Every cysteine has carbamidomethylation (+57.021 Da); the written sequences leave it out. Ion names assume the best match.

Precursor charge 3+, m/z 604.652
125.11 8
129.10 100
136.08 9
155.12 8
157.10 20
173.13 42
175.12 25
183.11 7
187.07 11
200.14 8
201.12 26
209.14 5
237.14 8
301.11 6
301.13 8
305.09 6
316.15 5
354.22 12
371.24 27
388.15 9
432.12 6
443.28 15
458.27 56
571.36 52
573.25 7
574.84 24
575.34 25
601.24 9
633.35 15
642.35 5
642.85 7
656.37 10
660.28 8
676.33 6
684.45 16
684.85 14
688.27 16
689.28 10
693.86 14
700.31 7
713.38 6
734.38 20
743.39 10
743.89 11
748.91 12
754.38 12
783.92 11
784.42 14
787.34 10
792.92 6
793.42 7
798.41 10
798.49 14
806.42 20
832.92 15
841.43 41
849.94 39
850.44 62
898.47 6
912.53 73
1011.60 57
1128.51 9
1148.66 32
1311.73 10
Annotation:
175.12 → y1 +R
371.24 → y3 +PV
458.27 → y4 +S
571.36 → y5 +L
684.45 → y6 +L
798.49 → y7 +N
912.53 → y8 +N
1011.60 → y9 +V
1148.66 → y10 +H
574.84 → y10^2+
1311.73 → y11 +Y
656.37 → y11^2+
713.38 → y12^2+ +N
748.91 → y13^2+ +A
806.42 → y14^2+ +D
849.94 → y15^2+ +S
201.12 → b2 +LS
316.15 → b3 +D
1128.51 → b10
354.22 → y3-17
841.43 → y15-17^2+
183.11 → b2-18
173.13 → a2
187.07 → internal DA
209.14 → internal HV-28
237.14 → internal HV
301.11 → internal DAN
301.13 → internal YH
388.15 → internal SDAN
136.08 → imm(Y)
575.34 → y10^2+ isotope
850.44 → y15^2+ isotope
First choice: LSDANYHVNNLLSPVR
Certainty: near certain
Modifications: none
Chemical formula: C79H126N24O25
Share of listed intensity explained: 64%
Bonds covered: 14 of 15
Protein match: Fatty acid synthase (LOC113498344, A0A7E5W0P0)
Protein positions: 742-757
Observed mass: 1810.934 Da

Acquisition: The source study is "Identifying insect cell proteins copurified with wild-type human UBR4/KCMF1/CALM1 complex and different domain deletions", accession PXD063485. The sample derives from Trichoplusia ni. Conditions of this sample: strain: High Five cells; material: purified recombinant human UBR4/KCMF1/CALM1 complex with copurified insect proteins; extract: HisTrap affinity and size-exclusion purification. Protease for the digest: trypsin. Data were collected with HCD fragmentation on Orbitrap Exploris 480.